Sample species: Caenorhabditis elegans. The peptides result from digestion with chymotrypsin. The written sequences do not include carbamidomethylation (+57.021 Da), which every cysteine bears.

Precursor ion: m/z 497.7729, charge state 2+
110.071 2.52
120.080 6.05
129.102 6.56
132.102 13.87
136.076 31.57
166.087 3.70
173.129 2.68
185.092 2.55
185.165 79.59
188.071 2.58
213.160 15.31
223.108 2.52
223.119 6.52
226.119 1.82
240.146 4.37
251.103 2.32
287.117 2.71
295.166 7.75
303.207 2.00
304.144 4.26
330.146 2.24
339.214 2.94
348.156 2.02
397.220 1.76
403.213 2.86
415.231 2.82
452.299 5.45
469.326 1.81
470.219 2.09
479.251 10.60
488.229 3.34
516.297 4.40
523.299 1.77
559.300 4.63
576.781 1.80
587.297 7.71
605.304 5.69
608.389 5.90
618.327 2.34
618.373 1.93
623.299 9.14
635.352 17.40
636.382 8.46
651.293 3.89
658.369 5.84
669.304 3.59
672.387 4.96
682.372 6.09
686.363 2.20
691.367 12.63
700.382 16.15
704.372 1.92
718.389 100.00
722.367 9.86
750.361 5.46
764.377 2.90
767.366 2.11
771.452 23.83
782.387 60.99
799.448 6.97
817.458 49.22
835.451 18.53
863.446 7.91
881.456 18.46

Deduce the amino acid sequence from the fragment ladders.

Precursor record: m/z 497.7729 | charge 2+ | neutral mass 993.531 Da.

For the y series, read from the C-terminus and start from water plus a proton (19.018):
y1 132.102: +113.084 = L/I
y2 295.166: +163.064 = Y
y4 479.251: +184.085 = possibly P + S (order not shown)
y5 635.352: +156.101 = R
y6 782.387: +147.035 = M(+15.99)
y7 881.456: +99.069 = V
Going from the last y ion to the whole peptide (MH+): 113.08 = L/I

b ladder from the N-terminus, baseline proton = 1.007:
b2 213.160: +212.153 = possibly L/I + V (order not shown)
b4 516.297: +303.137 = possibly M(+15.99) + R (order not shown)
b6 700.382: +184.085 = possibly P + S (order not shown)
b7 863.446: +163.064 = Y
The whole peptide (MH+ - H2O) lies 113.08 above the last b ion, matching L/I

Reading, N- to C-terminus: LVM(+15.99)R<184.085>YL (unresolved stretches are given as masses). Mass does not tell L from I, so L stands for either.

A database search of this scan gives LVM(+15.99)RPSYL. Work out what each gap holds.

- PS: calculated 184.085, observed 184.085
The peptide's calculated mass is 993.532 Da.

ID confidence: high, 99%
Peaks accounted for: 718.389 -> y6-CH4SO, 185.165 -> a2, 782.387 -> y6, 817.458 -> y7-CH4SO, 136.076 -> imm(Y), 835.451 -> a7, 881.456 -> y7, 635.352 -> y5, 700.382 -> b6, 213.160 -> b2, 132.102 -> y1, 479.251 -> y4, 636.382 -> b6-CH4SO, 863.446 -> b7, 295.166 -> y2, 799.448 -> b7-CH4SO, 682.372 -> b6-H2O, 452.299 -> b4-CH4SO, 672.387 -> a6, 516.297 -> b4, 304.144 -> internal M(+15.99)R, 488.229 -> internal M(+15.99)RPS, 764.377 -> y6-H2O, 403.213 -> internal VM(+15.99)R, 185.092 -> internal PS, 223.108 -> internal SY-CO, 618.327 -> y5-NH3, 251.103 -> internal SY, 330.146 -> internal PSY-H2O, 348.156 -> internal PSY